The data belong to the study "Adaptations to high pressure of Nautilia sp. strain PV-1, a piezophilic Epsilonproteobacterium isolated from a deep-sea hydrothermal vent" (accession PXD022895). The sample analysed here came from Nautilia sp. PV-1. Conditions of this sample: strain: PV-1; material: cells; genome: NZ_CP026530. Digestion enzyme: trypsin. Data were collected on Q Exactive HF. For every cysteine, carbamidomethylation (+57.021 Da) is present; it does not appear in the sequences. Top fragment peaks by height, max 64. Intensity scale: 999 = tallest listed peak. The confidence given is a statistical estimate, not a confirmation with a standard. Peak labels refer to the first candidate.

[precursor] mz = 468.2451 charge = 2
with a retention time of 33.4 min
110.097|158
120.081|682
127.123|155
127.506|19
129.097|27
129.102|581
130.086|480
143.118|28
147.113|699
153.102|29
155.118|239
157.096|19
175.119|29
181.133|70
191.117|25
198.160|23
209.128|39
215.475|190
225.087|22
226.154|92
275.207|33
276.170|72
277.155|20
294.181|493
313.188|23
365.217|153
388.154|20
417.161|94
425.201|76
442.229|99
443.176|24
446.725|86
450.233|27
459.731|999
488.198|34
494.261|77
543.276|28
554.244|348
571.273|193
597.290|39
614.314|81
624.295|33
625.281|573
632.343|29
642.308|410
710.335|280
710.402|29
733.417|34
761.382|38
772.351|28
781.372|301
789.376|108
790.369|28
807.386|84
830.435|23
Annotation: y(1) +K at 147.113, y(2) +F at 294.181, y(3) +A at 365.217, y(4) +E at 494.261, y(6) +SE at 710.335, y(7) +A at 781.372, b(1) +[Delta:H(2)C(2)]-K at 155.118, b(2) +A at 226.154, b(3) +S at 313.188, b(4) +E at 442.229, b(5) +E at 571.273, b(6) +A at 642.308, b(7) +F at 789.376, y(1)-H2O at 129.102, y(1)-NH3 at 130.086, y(2)-H2O at 276.170, y(2)-NH3 at 277.155, b(2)-NH3 at 209.128, b(4)-NH3 at 425.201, b(5)-NH3 at 554.244, b(6)-H2O at 624.295, b(6)-NH3 at 625.281, b(7)-NH3 at 772.351, a(1) at 127.123, a(2) at 198.160, a(5) at 543.276, a(6) at 614.314, a(7) at 761.382, prec-NH3(2+) at 459.731, internal ASEE at 417.161, immonium F at 120.081
Likeliest peptide: [Delta:H(2)C(2)]-KASEEAFK
Match confidence: 0.90
Lower-ranked matches: none found
Calculated monoisotopic mass: 934.4760 Da | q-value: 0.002 | From protein: Quinone-reactive Ni/Fe-hydrogenase large chain (NAMH_0575, B9L8N3) | Observed mass: 934.476 Da | Order not fixed by the main ion series: none